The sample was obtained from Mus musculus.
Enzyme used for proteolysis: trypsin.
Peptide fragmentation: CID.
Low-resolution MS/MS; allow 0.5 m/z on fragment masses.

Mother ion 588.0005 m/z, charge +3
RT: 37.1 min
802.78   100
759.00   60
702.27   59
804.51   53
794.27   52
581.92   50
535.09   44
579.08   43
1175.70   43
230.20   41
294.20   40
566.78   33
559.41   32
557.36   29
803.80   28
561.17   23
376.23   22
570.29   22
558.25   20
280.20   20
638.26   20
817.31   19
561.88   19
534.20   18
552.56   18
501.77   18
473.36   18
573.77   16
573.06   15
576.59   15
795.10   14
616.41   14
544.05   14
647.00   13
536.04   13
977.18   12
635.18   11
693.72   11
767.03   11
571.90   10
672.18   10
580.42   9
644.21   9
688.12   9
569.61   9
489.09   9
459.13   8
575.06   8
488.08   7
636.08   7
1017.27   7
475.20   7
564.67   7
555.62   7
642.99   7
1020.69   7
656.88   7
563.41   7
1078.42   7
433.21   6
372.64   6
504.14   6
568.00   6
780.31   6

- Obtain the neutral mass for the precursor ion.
  1760.980 Da, i.e. (m/z − 1.00728) × 3.

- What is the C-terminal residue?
  Arginine (R).

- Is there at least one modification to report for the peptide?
  Yes, as follows: a TMT 6/10/11-plex tag on the N-terminus, a TMT 6/10/11-plex tag on K1, carbamidomethylation on C4 and carbamidomethylation on C7.

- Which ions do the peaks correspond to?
  817.31 = y7, 489.09 = y8^2, 1078.42 = y9, 1175.70 = y10, 294.20 = b1^2, 473.36 = b4^2, 501.77 = b5^2, 638.26 = b7^2, 702.27 = b8^2, 759.00 = b9^2, 794.27 = b10^2, 559.41 = a1, 581.92 = p-18^3

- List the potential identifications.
  1. (tmt)-K(tmt)PTC(cam)GLC(cam)QLAR (confidence 0.99)

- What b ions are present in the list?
  b1, b4, b5, b7, b8, b9 and b10.